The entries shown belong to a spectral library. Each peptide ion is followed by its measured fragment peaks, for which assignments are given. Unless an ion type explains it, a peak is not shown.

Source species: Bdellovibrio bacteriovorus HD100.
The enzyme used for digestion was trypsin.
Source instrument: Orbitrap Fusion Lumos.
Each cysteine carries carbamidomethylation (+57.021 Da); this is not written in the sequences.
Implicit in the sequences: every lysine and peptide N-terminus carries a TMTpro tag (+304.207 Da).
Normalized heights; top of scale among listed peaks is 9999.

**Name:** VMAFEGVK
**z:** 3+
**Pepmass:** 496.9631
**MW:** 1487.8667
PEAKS
[120.0804,4416] (immonium F)
[249.1231,221] (int(FE-CO))
[277.1174,625] (int(FE))
[304.2117,187] (y3++)
[305.2142,918] (whole tag)
[334.1401,202] (int(FEG))
[376.2875,754] (a1)
[404.2823,3217] (b1)
[451.3189,9999] (y1)
[535.3223,4035] (b2)
[550.3857,1211] (y2)
[578.3647,1011] (a3)
[606.3585,8940] (b3)
[607.4096,3235] (y3)
[718.4412,449] (y4-H2O)
[725.4321,1040] (a4)
[736.4526,690] (y4)
[753.4276,3259] (b4)
[882.4716,656] (b5)
[939.4896,1485] (b6)
END
Posterior probability: 99%

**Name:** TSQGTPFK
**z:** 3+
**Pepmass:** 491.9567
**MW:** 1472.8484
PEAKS
[305.2141,1838] (whole tag)
[348.2240,4082] (y3++)
[378.2666,970] (a1)
[406.2616,2981] (b1)
[451.3198,9999] (y1)
[475.2829,2296] (b2-H2O)
[593.3588,716] (a3)
[598.3877,9320] (y2)
[603.3425,584] (b3-H2O)
[621.3538,2798] (b3)
[660.3659,541] (b4-H2O)
[678.3738,6645] (b4)
[695.4408,6811] (y3)
[751.4268,1745] (a5)
[761.4109,738] (b5-H2O)
[779.4164,2051] (b5)
END
Posterior probability: 99%

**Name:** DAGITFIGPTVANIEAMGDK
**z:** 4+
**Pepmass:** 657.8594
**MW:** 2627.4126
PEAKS
[120.0804,5683] (immonium F)
[238.1185,837] (int(GPT-H2O))
[256.1288,749] (int(GPT))
[280.1651,610] (int(PTV-H2O))
[298.1756,688] (int(PTV))
[305.2141,1002] (whole tag)
[369.2105,545] (int(IGPT))
[420.2397,1049] (b1)
[428.2119,541] (int(ANIE))
[451.3185,6015] (y1)
[483.2560,691] (int(PTVAN))
[491.2777,785] (b2)
[548.2982,4370] (b3)
[566.3452,2832] (y2)
[596.3383,620] (int(PTVANI))
[623.3671,9999] (y3)
[633.3871,1243] (a4)
[653.3612,584] (prec-H2O++++)
[661.3823,5322] (b4)
[744.4197,7568] (b5-H2O)
[754.4058,3459] (y4)
[762.4293,7016] (b5)
[825.4421,2944] (y5)
[881.5016,463] (a6)
[891.4805,2003] (b6-H2O)
[909.4978,5615] (b6)
[936.4777,469] (y6-H2O)
[954.4855,2400] (y6)
[1022.5817,2308] (b7)
[1067.5737,471] (y7)
[1079.6005,1548] (b8)
[1181.6191,469] (y8)
[1252.6538,654] (y9)
END
Posterior probability: 99%

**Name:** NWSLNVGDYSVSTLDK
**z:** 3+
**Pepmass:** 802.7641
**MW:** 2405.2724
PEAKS
[136.0751,2893] (immonium Y)
[214.1176,614] (int(NV))
[228.1333,952] (int(LN))
[272.1232,669] (int(VGD))
[297.1541,552] (int(SLN-H2O))
[305.2139,1111] (whole tag)
[315.1650,457] (int(SLN))
[386.1647,629] (int(NVGD))
[419.2558,2132] (b1)
[423.1496,592] (int(GDYS))
[451.3190,6376] (y1)
[566.3449,9999] (y2)
[605.3331,2019] (b2)
[674.3564,1046] (b3-H2O)
[679.4272,4160] (y3)
[692.3670,4987] (b3)
[777.4534,635] (a4)
[787.4384,990] (b4-H2O)
[805.4493,5468] (b4)
[867.5084,5449] (y5)
[919.4922,7494] (b5)
[966.5803,856] (y6)
[990.5695,622] (a6)
[1018.5621,3969] (b6)
[1053.6045,1077] (y7)
[1075.5834,716] (b7)
[1173.5757,501] (b8-NH3)
[1190.6088,4304] (b8)
[1353.6702,523] (b9)
[1422.6980,1444] (b10-H2O)
END
Posterior probability: 99%